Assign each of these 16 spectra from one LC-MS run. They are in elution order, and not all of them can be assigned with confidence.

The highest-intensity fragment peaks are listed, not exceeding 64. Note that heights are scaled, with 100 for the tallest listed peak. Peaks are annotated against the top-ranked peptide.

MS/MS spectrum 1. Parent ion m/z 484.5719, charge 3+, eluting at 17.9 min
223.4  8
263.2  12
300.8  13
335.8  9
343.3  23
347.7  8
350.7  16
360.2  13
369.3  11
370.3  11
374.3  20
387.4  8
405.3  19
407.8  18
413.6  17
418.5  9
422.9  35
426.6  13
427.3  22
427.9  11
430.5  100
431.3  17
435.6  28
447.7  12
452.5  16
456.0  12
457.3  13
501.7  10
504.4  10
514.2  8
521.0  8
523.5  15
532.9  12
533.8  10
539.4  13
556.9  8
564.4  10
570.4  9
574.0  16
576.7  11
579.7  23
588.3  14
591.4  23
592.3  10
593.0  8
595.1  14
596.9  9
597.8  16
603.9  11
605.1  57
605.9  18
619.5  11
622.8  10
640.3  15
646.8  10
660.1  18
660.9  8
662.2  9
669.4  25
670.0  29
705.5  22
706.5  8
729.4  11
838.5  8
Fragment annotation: 300.8 = b5++, 374.3 = b6++, 405.3 = y3, 504.4 = y4, 591.4 = y5, 592.3 = y5 isotope, 670.0 = y11++, 705.5 = y6, 706.5 = y6 isotope
Best match: LKQN[Deamidated]DFNSVEEK
Confidence: 75%
Alternatives: LKQNDFN[Deamidated]SVEEK (10%); LKQ[Deamidated]NDFNSVEEK (10%)
Too few site-determining ions to place the modification firmly.

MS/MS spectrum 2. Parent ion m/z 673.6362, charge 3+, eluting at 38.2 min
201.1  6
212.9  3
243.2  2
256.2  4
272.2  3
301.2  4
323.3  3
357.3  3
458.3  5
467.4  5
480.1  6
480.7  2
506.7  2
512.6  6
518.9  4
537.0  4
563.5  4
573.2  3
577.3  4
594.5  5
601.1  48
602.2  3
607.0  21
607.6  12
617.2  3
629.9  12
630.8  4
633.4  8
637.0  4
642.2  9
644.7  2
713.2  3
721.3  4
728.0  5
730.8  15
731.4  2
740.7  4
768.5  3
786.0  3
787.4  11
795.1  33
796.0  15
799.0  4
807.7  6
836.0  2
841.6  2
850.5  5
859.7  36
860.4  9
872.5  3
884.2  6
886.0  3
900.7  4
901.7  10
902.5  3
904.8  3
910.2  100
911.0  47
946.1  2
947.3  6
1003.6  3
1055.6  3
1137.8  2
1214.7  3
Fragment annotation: 201.1 = b2, 601.1 = y5, 602.2 = y5 isotope, 607.0 = y16+++, 730.8 = y13++, 787.4 = y7, 795.1 = y14++, 859.7 = y15++, 910.2 = y16++
Best match: SLTEEAENWGDGEPNN[Deamidated]KK
Confidence: 50%
Alternatives: SLTEEAENWGDGEPN[Deamidated]NKK (45%)
Too few site-determining ions to place the modification firmly.

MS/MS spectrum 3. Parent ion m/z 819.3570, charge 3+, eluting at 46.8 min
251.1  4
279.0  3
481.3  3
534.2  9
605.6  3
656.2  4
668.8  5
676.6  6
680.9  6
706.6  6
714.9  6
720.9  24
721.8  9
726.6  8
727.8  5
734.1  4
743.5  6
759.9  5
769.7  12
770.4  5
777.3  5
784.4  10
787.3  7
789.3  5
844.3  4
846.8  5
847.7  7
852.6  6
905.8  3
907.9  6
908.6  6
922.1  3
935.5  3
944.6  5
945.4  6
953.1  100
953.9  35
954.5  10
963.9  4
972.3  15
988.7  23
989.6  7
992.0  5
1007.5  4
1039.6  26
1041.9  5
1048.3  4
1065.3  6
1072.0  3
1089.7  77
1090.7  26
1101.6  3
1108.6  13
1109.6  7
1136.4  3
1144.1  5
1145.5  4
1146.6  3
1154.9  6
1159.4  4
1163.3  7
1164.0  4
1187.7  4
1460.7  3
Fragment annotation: 251.1 = a2, 279.0 = b2, 481.3 = b4, 534.2 = b5-H2O, 720.9 = y19-H2O+++, 769.7 = y20-H2O+++, 846.8 = y14++, 953.1 = y16++, 988.7 = y17++, 1089.7 = y19++, 1163.3 = y20++, 1460.7 = b13
Best match: MFTTAPDQVD[Dehydrated]KEDEDFQESNK
Confidence: 10%
Alternatives: MFTTAPDQVDKED[Dehydrated]EDFQESNK (10%); MFTTAPDQVDKEDED[Dehydrated]FQESNK (5%); MFTTAPDQVDKEDEDFQES[Dehydrated]NK (5%); something else (70%)
Too few site-determining ions to place the modification firmly.

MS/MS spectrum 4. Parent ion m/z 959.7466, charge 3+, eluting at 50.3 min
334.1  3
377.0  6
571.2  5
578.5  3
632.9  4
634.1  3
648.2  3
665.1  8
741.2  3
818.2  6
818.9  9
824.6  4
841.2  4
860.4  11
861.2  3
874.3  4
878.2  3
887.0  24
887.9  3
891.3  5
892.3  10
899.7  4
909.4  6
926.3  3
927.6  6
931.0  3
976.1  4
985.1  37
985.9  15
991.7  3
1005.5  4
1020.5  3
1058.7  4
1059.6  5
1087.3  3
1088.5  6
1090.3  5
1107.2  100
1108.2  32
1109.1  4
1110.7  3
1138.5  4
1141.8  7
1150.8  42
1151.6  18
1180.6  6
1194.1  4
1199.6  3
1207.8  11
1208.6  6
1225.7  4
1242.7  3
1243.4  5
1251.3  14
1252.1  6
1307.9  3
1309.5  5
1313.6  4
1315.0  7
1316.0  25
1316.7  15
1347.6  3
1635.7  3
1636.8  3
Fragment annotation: 377.0 = b3, 648.2 = b6-NH3, 665.1 = b6, 818.9 = y14++, 860.4 = y7, 887.0 = y15++, 891.3 = b8-H2O, 892.3 = b8-NH3, 909.4 = b8, 985.1 = y17++, 1020.5 = y8, 1058.7 = y18++, 1088.5 = b10-NH3, 1107.2 = y19++, 1150.8 = y20++, 1180.6 = y9, 1207.8 = y21++, 1251.3 = y22++, 1309.5 = y10, 1316.0 = y23++, 1635.7 = y14, 1636.8 = y14 isotope
Best match: SC[Carbamidomethyl]ESNSPFPVHPGTAEC[Carbamidomethyl]C[Carbamidomethyl]T[Formyl]KEGLER
Confidence: 65%
Alternatives: SC[Carbamidomethyl]ESNSPFPVHPGTAEC[Carbamidomethyl]C[Carbamidomethyl]TK[Formyl]EGLER (15%); something else (20%)
Too few site-determining ions to place the modification firmly.

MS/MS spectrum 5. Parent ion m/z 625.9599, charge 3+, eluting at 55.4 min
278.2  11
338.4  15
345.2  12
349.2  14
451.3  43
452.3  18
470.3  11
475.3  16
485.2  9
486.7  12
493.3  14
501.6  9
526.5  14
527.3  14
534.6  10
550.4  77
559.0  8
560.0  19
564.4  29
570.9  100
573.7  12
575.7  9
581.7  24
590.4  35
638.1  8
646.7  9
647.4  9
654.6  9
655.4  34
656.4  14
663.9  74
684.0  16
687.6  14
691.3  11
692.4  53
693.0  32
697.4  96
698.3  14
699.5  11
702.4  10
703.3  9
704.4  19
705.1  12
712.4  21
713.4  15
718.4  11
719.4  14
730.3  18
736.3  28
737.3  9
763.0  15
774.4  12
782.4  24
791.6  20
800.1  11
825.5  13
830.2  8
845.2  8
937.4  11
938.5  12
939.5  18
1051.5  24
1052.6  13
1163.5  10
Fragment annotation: 278.2 = b2, 349.2 = y5++, 451.3 = y3, 452.3 = y3 isotope, 470.3 = y7++, 493.3 = b4, 526.5 = b9++, 550.4 = y4, 570.9 = y9++, 590.4 = b10++, 663.9 = b11++, 692.4 = y11++, 697.4 = y5, 698.3 = y5 isotope, 736.3 = b6, 737.3 = b6 isotope, 800.1 = y13++, 825.5 = y6, 937.4 = b8, 939.5 = y7, 1051.5 = b9, 1052.6 = b9 isotope
Best match: YNSQN[Deamidated]QSNNQFVLYR
Confidence: 50%
Alternatives: YNSQNQ[Deamidated]SNNQFVLYR (45%)
Too few site-determining ions to place the modification firmly.

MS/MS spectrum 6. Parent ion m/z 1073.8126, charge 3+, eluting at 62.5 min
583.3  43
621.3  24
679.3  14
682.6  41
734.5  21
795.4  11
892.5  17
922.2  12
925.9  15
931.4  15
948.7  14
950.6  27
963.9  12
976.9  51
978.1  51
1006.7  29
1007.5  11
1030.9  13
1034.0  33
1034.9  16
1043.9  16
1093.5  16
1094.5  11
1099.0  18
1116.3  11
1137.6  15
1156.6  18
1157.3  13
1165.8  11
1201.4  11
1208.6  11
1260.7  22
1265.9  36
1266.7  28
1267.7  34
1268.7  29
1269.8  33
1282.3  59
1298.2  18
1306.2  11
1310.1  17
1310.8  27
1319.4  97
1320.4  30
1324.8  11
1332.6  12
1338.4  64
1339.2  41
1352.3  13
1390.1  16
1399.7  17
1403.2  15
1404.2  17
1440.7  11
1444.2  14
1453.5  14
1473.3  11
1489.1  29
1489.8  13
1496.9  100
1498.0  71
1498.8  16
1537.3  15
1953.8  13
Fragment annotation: 583.3 = y4, 682.6 = y5, 795.4 = y6, 892.5 = y7, 948.7 = y18++, 976.9 = y19++, 978.1 = b19++, 1006.7 = y9, 1007.5 = y9 isotope, 1093.5 = y10, 1094.5 = y10 isotope, 1137.6 = y22++, 1157.3 = y23-H2O++, 1208.6 = y11, 1260.7 = b26-H2O++, 1265.9 = y12, 1266.7 = y12 isotope, 1267.7 = b12, 1268.7 = b12 isotope, 1269.8 = b26++, 1319.4 = b27++, 1324.8 = b13, 1338.4 = y26++, 1453.5 = y28++, 1496.9 = y29++, 1537.3 = b30++
Best match: VQSTELC[Carbamidomethyl]AGHLAGGTD[Dehydrated]SC[Carbamidomethyl]QGDSGGPLVC[Carbamidomethyl]FEK
Confidence: 40%
Alternatives: VQSTELC[Carbamidomethyl]AGHLAGGT[Dehydrated]DSC[Carbamidomethyl]QGDSGGPLVC[Carbamidomethyl]FEK (25%); VQSTELC[Carbamidomethyl]AGHLAGGTDS[Dehydrated]C[Carbamidomethyl]QGDSGGPLVC[Carbamidomethyl]FEK (20%)
Too few site-determining ions to place the modification firmly.

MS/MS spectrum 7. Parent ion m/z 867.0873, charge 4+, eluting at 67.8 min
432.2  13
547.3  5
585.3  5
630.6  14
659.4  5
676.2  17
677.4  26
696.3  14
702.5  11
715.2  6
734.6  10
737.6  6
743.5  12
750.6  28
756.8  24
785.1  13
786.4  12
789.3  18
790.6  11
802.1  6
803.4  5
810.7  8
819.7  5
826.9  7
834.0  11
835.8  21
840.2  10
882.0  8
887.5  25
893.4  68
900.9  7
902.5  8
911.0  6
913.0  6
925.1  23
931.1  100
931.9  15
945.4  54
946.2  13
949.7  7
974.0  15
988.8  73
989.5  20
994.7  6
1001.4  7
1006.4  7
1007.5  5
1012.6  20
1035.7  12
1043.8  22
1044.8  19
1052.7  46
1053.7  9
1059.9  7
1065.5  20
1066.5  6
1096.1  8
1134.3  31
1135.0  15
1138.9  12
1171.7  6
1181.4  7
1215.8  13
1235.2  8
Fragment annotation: 432.2 = b3, 547.3 = b4, 630.6 = y15+++, 676.2 = b5, 734.6 = y12++, 785.1 = y13++, 789.3 = b6, 893.4 = y21+++, 931.1 = y22+++, 945.4 = y15++, 974.0 = y23+++, 988.8 = y16++, 1052.7 = y17++, 1065.5 = y25+++, 1134.3 = y18++, 1138.9 = b17++, 1171.7 = y10-H2O, 1181.4 = b9-H2O, 1215.8 = y19++ or b19-H2O++
Best match: C[Pyro-carbamidomethyl]QC[Carbamidomethyl]DELC[Carbamidomethyl]SYYQSC[Carbamidomethyl]C[Carbamidomethyl]TDYTAEC[Carbamidomethyl]KPQVTR
Confidence: 70%
Alternatives: something else (30%)

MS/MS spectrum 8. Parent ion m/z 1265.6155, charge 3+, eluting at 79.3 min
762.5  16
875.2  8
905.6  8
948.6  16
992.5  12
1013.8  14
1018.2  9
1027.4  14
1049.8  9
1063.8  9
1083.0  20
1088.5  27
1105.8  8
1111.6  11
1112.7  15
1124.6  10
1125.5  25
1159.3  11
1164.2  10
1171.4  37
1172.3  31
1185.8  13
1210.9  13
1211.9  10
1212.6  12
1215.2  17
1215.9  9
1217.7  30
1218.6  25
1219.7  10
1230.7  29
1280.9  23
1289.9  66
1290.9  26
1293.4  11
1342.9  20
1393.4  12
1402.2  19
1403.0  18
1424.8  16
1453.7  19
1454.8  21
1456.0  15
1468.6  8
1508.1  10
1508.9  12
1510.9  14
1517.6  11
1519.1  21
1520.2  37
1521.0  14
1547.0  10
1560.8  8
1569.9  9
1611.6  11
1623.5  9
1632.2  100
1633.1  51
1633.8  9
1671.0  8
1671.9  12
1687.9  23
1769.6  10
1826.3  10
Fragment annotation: none
Best match: unidentified

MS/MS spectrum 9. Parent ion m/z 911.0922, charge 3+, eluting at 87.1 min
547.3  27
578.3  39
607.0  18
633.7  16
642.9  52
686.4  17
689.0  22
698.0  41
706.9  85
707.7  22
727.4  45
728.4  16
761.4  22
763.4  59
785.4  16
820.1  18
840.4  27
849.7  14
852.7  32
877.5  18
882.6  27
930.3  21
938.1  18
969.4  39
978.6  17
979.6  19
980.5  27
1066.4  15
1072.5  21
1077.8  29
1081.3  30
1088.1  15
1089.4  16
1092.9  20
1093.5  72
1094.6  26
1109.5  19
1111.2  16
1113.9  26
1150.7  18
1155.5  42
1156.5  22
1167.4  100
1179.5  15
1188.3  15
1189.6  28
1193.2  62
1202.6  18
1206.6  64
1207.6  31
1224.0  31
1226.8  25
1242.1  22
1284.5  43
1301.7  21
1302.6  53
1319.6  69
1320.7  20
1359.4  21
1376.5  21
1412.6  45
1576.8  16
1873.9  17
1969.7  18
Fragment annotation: 547.3 = y14+++ or b9++, 578.3 = y10++, 642.9 = y11++, 706.9 = y12++, 727.4 = y6, 728.4 = y6 isotope, 763.4 = y13++, 820.1 = y14++, 840.4 = y7, 930.3 = b8, 969.4 = y8, 1093.5 = b9, 1094.6 = b9 isotope, 1155.5 = y10, 1156.5 = y10 isotope, 1167.4 = y19++, 1189.6 = b10-NH3, 1193.2 = b20++, 1206.6 = b10, 1207.6 = b10 isotope, 1224.0 = y20++, 1284.5 = y11, 1319.6 = b11, 1320.7 = b11 isotope, 1412.6 = y12, 1576.8 = b13, 1873.9 = b16-H2O
Best match: VSVLC[Carbamidomethyl]QENYLIQEGEEITC[Trioxidation]KDGR
Confidence: 70%
Alternatives: something else (30%)

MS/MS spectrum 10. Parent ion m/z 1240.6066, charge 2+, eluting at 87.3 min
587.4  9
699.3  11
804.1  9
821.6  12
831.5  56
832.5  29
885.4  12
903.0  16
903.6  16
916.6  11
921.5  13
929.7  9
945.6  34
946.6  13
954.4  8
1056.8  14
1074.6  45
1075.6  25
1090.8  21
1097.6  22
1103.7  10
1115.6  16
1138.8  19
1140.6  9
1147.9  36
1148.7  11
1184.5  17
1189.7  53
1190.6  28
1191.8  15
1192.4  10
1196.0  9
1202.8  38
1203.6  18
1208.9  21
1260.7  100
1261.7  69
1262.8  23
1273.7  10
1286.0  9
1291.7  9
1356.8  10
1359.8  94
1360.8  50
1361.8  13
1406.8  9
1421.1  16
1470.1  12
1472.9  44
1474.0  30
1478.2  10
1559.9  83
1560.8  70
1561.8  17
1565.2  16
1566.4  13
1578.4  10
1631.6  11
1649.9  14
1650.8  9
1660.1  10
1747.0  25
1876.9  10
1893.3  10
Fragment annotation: 587.4 = y6, 831.5 = y8, 832.5 = y8 isotope, 903.6 = b10-H2O, 921.5 = b10, 945.6 = y9, 946.6 = y9 isotope, 1074.6 = y10, 1075.6 = y10 isotope, 1103.7 = b12-H2O, 1147.9 = y23++, 1189.7 = y11, 1190.6 = y11 isotope, 1260.7 = y12, 1261.7 = y12 isotope, 1273.7 = b14-H2O, 1291.7 = b14, 1359.8 = y13, 1360.8 = y13 isotope, 1406.8 = b15, 1472.9 = y14, 1474.0 = y14 isotope, 1559.9 = y15, 1560.8 = y15 isotope, 1649.9 = b17, 1650.8 = b17 isotope, 1747.0 = b18, 1876.9 = b19-NH3
Best match: VSN[Deamidated]GAGTM[Oxidation]SVSLVADENPFAQGALK
Confidence: 90%
Explained intensity: 66%
Bond coverage: 11 of 24

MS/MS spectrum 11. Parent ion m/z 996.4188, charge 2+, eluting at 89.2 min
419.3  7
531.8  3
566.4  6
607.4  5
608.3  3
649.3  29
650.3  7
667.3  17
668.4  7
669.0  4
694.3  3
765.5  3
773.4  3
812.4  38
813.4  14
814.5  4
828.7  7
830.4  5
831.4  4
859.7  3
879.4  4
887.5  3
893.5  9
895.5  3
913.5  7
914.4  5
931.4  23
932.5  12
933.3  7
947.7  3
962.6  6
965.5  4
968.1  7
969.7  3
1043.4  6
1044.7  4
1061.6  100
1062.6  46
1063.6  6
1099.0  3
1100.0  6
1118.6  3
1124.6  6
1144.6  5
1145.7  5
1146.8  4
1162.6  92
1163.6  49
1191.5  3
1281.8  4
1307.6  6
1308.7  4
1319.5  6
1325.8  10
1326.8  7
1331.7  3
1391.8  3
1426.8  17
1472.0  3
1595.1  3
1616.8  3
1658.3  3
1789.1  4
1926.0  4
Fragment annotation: 419.3 = b3, 566.4 = b4, 607.4 = y5, 649.3 = b5-H2O, 667.3 = b5, 668.4 = b5 isotope, 694.3 = y6, 765.5 = y7, 812.4 = b6-H2O, 830.4 = b6, 893.5 = y8, 913.5 = b7-H2O, 931.4 = b7, 932.5 = b7 isotope, 1061.6 = y10, 1062.6 = y10 isotope, 1144.6 = y11-H2O, 1145.7 = y11-NH3, 1146.8 = y11-NH3 isotope, 1162.6 = y11, 1163.6 = y11 isotope, 1307.6 = y12-H2O, 1325.8 = y12, 1326.8 = y12 isotope, 1426.8 = y13
Best match: C[Carbamidomethyl]Q[Ammonia-loss]FFTYTPAQASC[Carbamidomethyl]NEGK
Confidence: 70%
Alternatives: something else (30%)

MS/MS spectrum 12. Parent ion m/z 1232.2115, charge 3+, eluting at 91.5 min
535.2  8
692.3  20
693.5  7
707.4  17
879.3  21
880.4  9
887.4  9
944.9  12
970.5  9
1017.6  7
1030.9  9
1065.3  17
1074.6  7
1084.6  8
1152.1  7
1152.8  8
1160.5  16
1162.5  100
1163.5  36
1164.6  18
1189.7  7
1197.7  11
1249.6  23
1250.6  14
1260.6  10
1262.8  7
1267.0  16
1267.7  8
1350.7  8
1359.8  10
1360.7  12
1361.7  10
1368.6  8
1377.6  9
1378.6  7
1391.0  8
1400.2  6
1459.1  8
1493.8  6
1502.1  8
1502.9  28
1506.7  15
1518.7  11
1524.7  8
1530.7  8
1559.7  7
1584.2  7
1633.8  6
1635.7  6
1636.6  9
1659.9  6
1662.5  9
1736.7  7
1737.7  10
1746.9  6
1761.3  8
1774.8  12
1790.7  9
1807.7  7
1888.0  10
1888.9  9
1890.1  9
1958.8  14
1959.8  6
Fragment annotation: 535.2 = y4, 692.3 = b6, 693.5 = b6 isotope, 707.4 = y6, 879.3 = y8, 880.4 = y8 isotope, 944.9 = b16++, 1017.6 = y19++, 1030.9 = b18++, 1162.5 = y11, 1163.5 = y11 isotope, 1249.6 = y12, 1250.6 = y12 isotope, 1267.0 = b22++, 1350.7 = b12-NH3, 1360.7 = y24++, 1377.6 = y13, 1378.6 = y13 isotope, 1502.1 = y27++, 1506.7 = y14, 1530.7 = b13, 1635.7 = y15, 1736.7 = y16, 1746.9 = a15, 1774.8 = b15, 1807.7 = y17, 1888.0 = b16, 1888.9 = b16 isotope, 1958.8 = b17, 1959.8 = b17 isotope
Best match: ADDKVYPGEQYTYMLLATEEQSPGEGDGN[Deamidated]C[Carbamidomethyl]VTR
Confidence: 90%
Explained intensity: 58%
Bond coverage: 15 of 32

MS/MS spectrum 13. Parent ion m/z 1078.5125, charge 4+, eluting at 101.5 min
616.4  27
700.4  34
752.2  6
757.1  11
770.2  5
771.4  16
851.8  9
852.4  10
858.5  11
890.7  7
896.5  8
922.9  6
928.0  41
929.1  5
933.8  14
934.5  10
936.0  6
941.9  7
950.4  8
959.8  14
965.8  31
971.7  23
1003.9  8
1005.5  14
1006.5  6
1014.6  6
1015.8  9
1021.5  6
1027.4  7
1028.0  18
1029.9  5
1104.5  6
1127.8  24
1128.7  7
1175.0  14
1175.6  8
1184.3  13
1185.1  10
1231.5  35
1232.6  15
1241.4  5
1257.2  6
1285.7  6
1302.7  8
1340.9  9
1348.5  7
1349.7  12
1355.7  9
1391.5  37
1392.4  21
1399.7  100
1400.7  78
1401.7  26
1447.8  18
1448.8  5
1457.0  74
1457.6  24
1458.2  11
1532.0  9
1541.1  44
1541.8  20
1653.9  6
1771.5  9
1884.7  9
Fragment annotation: 616.4 = y11++, 700.4 = y13++, 752.2 = b20+++, 757.1 = y14++, 771.4 = y7, 858.5 = y8, 933.8 = b25+++, 971.7 = b26+++, 1003.9 = b27+++, 1005.5 = y9, 1006.5 = y9 isotope, 1029.9 = y19++, 1127.8 = b20++, 1175.0 = b21-H2O++ or b32-H2O+++, 1184.3 = b21++, 1231.5 = y11, 1232.6 = y11 isotope, 1302.7 = y12, 1340.9 = y25++ or b24-H2O++, 1349.7 = b24++, 1355.7 = b11-NH3, 1391.5 = b25-H2O++, 1399.7 = y13, 1400.7 = y13 isotope, 1447.8 = b26-H2O++, 1457.0 = b26++, 1541.1 = b28++, 1653.9 = b30++
Best match: YRLHDNQN[Deamidated]GWSGDSAPVELILSDETLPAPEFSPEPESGR
Confidence: 65%
Alternatives: YRLHDN[Deamidated]QNGWSGDSAPVELILSDETLPAPEFSPEPESGR (15%); YRLHDNQ[Deamidated]NGWSGDSAPVELILSDETLPAPEFSPEPESGR (5%); something else (15%)
Too few site-determining ions to place the modification firmly.

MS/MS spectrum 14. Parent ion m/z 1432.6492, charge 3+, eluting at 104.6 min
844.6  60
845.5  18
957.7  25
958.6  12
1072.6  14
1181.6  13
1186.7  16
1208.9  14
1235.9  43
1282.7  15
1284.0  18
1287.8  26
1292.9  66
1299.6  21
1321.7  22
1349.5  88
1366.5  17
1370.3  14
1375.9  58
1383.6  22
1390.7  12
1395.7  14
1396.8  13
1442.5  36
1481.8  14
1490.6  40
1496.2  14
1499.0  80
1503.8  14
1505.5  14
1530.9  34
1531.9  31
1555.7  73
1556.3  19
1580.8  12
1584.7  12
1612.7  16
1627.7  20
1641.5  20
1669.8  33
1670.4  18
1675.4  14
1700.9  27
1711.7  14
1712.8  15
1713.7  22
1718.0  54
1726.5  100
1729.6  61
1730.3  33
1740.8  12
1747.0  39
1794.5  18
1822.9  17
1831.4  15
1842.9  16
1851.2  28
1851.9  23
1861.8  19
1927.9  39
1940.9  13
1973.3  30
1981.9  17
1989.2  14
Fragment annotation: 844.6 = y7, 845.5 = y7 isotope, 957.7 = y8, 958.6 = y8 isotope, 1072.6 = y9, 1186.7 = y10 or b10, 1235.9 = y20++, 1282.7 = b11-NH3, 1287.8 = y11, 1292.9 = y21++, 1299.6 = b11, 1321.7 = y33+++, 1349.5 = y22++, 1383.6 = b23++, 1395.7 = b12-NH3, 1396.8 = b12-NH3 isotope, 1442.5 = y24++, 1496.2 = b25-H2O++, 1499.0 = y25++, 1505.5 = b25++, 1530.9 = y13, 1531.9 = y13 isotope, 1555.7 = b26++ or y26++, 1580.8 = b14-H2O, 1612.7 = b27++, 1670.4 = b28++, 1718.0 = b29-H2O++, 1726.5 = b29++, 1729.6 = y29++, 1747.0 = y15, 1794.5 = y30++, 1822.9 = b31-H2O++, 1861.8 = y16, 1981.9 = y33++
Best match: AVYTC[Carbamidomethyl]NEGYQLLGEIN[Deamidated]YREC[Carbamidomethyl]DTDGWTNDIPIC[Carbamidomethyl]EVVK
Confidence: 90%
Explained intensity: 64%
Bond coverage: 15 of 35

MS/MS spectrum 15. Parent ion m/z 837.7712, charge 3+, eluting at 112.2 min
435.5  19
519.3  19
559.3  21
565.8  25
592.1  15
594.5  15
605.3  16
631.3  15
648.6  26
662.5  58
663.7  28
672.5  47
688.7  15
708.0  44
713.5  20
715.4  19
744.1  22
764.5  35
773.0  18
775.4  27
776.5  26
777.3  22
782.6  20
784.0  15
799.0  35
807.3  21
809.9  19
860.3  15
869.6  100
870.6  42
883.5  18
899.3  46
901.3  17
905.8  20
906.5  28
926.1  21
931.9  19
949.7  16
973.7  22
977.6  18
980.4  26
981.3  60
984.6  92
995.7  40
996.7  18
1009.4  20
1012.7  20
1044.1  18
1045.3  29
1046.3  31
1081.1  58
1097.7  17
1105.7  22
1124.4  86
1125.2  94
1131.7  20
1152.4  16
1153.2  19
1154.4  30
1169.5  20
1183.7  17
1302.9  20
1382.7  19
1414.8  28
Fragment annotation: 435.5 = y9++, 559.3 = y5, 672.5 = b14++, 708.0 = b15++, 715.4 = y7, 764.5 = b16++, 869.6 = y9, 899.3 = b19++, 984.6 = y10, 995.7 = b10-H2O, 996.7 = b10-H2O isotope, 1012.7 = b22++, 1097.7 = y11, 1169.5 = b25++, 1414.8 = b15
Best match: VTASDPLDTLGSEGALS[Formyl]PGGVASLLR
Confidence: 40%
Alternatives: something else (60%)

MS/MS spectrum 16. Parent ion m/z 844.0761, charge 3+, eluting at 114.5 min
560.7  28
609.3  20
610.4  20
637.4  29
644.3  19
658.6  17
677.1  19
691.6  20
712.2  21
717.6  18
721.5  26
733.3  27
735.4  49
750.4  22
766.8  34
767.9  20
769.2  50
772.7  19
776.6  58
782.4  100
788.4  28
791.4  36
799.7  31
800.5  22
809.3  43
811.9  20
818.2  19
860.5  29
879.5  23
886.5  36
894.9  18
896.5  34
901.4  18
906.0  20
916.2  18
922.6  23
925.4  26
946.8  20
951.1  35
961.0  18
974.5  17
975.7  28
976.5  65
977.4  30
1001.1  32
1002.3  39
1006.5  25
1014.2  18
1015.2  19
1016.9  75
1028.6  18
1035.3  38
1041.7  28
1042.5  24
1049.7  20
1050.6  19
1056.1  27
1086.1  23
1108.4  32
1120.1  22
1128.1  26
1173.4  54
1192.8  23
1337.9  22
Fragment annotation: 750.4 = b7-H2O, 769.2 = b14-H2O++ or y14++, 788.4 = y7, 818.2 = y15++, 879.5 = b8-NH3, 896.5 = b8, 961.0 = y18++, 976.5 = y9, 977.4 = y9 isotope, 1041.7 = b19-H2O++, 1108.4 = y20++, 1192.8 = b22++
Best match: N[Deamidated]SLFFSAQPFEITASTNNEGNLK
Confidence: 55%
Alternatives: NSLFFSAQ[Deamidated]PFEITASTNNEGNLK (20%); something else (25%)
Too few site-determining ions to place the modification firmly.

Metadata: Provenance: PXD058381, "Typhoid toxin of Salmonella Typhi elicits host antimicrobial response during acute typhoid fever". The sample was sourced from Homo sapiens. The sample: material: blood plasma, immunodepleted of 14 abundant proteins. Cleaved with trypsin. Instrument: LTQ Orbitrap Elite, CID. Low-resolution MS/MS; allow 0.5 m/z on fragment masses.